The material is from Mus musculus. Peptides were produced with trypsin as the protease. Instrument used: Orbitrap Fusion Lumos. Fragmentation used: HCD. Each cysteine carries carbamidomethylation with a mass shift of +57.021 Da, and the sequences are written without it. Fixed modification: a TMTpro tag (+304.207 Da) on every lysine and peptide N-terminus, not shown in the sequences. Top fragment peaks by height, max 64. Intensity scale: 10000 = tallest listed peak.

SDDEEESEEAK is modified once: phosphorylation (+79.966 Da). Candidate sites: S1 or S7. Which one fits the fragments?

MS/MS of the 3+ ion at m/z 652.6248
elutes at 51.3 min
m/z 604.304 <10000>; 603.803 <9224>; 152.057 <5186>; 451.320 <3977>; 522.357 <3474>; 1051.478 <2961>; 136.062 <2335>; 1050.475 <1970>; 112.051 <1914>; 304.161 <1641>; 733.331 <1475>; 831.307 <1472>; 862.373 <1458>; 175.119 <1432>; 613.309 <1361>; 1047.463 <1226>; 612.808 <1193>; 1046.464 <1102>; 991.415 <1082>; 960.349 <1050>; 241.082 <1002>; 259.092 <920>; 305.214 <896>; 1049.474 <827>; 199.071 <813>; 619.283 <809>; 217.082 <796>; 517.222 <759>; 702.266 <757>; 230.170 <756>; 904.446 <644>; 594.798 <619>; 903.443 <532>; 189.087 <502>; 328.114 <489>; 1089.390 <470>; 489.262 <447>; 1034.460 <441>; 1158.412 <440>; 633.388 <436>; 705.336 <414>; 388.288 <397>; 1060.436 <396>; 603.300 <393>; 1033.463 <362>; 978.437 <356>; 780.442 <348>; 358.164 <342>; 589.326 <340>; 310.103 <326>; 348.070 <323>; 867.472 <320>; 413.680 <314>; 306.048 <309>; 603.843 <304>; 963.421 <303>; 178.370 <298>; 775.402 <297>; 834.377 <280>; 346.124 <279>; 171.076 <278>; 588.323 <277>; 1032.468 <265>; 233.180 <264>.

The site of modification is S1; the peptide is S(+79.97)DDEEESEEAK. The site that agrees with b3 at 702.266, b4 at 831.307 and b5 at 960.349 is S1 and not S7.

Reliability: 99%
Labelled peaks:
451.320,y1
522.357,y2
780.442,y4
867.472,y5
702.266,b3
831.307,b4
960.349,b5
1089.390,b6
633.388,y3-H2O
489.262,b2-H3PO4
733.331,b4-H3PO4
862.373,b5-H3PO4
991.415,b6-H3PO4
1158.412,b7-H2O
978.437,precursor++
328.114,int(EES-H2O)
346.124,int(EES)
305.214,intact tag